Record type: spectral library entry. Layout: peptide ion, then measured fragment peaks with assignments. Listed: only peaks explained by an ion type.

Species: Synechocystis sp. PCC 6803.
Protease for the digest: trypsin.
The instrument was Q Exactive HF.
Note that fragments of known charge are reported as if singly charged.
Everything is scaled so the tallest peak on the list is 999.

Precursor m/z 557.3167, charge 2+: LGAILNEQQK
BEGIN PEAKS
129.1023 | 168 <y1-18>
130.0862 | 46 <y1-17>
143.1178 | 52 <a2>
147.1126 | 134 <y1>
157.1335 | 199 <internal AI-28>
171.1126 | 682 <b2>
185.1284 | 70 <internal AI>
227.1751 | 45 <internal IL>
242.1496 | 823 <b3>
258.1446 | 66 <y2-17>
275.1713 | 54 <y2>
327.2386 | 327 <a4>
355.2335 | 152 <b4>
372.1504 | 49 <internal NEQ>
385.2186 | 46 <y3-18>
386.2022 | 55 <y3-17>
403.2302 | 63 <y3>
514.2624 | 40 <y4-18>
532.2726 | 86 <y4>
629.2884 | 49 <y5-17>
646.3151 | 480 <y5>
759.3989 | 999 <y6>
872.4832 | 267 <y7>
943.5196 | 69 <y8>
1000.5400 | 335 <y9>
END PEAKS
Probability: 0.99

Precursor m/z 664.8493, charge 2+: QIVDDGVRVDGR
BEGIN PEAKS
175.1187 | 42 <y1>
214.1546 | 131 <a2>
232.1402 | 970 <y2>
242.1497 | 43 <b2>
437.2304 | 145 <y8^2>
446.2316 | 55 <y4>
553.2621 | 26 <b5-18>
655.8438 | 168 <precursor-18^2>
741.3981 | 28 <y7-17>
758.4252 | 470 <y7>
856.4252 | 43 <y8-17>
1070.5221 | 47 <y10-17>
1079.5453 | 32 <b10-18>
1080.5356 | 71 <b10-17>
1097.5580 | 464 <b10>
1328.6903 | 999 <precursor>
END PEAKS
Probability: 0.99